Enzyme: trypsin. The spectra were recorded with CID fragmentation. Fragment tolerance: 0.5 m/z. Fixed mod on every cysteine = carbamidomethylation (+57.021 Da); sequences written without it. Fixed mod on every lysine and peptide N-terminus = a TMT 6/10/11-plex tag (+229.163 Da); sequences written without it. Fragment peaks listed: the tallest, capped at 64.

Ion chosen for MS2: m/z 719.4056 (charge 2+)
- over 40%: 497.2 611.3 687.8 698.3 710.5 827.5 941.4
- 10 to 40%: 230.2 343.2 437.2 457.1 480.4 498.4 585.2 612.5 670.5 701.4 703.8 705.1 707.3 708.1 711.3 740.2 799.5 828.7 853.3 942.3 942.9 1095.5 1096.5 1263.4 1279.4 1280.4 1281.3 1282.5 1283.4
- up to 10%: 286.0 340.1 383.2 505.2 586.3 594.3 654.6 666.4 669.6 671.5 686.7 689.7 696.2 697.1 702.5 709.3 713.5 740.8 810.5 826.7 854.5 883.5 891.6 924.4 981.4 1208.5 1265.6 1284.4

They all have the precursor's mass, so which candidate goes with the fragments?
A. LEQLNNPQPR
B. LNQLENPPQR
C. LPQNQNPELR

B.

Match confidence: confident
Fragment assignments:
  941.4 b6
  710.5 precursor-H2O(2+)
  827.5 b5
  611.3 y5
  497.2 y4
  698.3 b4
  1095.5 y9
  942.3 b6 13C
  585.2 b3
  828.7 b5 13C
  1096.5 y9 13C
  740.2 y6
  853.3 y7
  343.2 b1
  457.1 b2
  498.4 y4 13C
  981.4 y8
  586.3 b3 13C
  924.4 b6-NH3
  383.2 y3-NH3